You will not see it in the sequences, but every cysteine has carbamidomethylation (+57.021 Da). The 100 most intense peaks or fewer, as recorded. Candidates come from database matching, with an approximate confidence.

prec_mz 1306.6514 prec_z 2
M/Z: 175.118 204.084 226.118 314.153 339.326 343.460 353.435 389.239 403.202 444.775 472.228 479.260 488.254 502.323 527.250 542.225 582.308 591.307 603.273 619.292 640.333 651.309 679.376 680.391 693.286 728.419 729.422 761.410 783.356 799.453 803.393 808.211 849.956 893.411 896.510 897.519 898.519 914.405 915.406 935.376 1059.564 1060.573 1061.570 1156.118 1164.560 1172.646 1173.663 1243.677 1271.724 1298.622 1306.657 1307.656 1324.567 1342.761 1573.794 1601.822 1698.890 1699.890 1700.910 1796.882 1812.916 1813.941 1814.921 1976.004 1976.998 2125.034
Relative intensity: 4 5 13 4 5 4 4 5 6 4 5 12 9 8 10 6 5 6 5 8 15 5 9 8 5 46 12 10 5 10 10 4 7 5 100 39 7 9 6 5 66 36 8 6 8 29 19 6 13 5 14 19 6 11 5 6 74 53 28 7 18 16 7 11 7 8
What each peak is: 389.239 (y3); 502.323 (y4); 728.419 (y6); 799.453 (y7); 896.510 (y8); 1059.564 (y9); 1172.646 (y10); 1271.724 (y11); 1342.761 (y12); 1601.822 (y15); 1698.890 (y16); 849.956 (y16^2); 1812.916 (y17); 1976.004 (y18); 403.202 (b4); 914.405 (b8); 314.153 (b3-H2O); 472.228 (b5-H2O); 619.292 (b6-H2O); 1324.567 (b13-NH3); 1306.657 (precursor^2); 582.308 (int(PELLE)); 729.422 (y6 13C); 897.519 (y8 13C); 898.519 (y8 13C2); 915.406 (b8 13C); 1060.573 (y9 13C); 1061.570 (y9 13C2); 1699.890 (y16 13C); 1976.998 (y18 13C)
Best candidate: MSIASFYNPGSDAVIYPAPELLEK
Posterior probability: 50%
Runners-up: MSLASFYNPGSDAVIYPAPELLEK 50%

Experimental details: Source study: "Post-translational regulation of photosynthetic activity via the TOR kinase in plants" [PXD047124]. Source organism: Nicotiana benthamiana. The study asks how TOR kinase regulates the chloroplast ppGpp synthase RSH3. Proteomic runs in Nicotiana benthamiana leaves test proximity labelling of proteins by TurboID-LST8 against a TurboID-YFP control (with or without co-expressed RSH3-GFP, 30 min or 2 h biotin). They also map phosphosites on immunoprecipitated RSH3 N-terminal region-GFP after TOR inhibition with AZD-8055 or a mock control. Sample details: material: leaf; treatment: biotin labelling; time: 30 min; extract: streptavidin enrichment of biotinylated proteins. Digest: trypsin. Instrument: Q Exactive, HCD.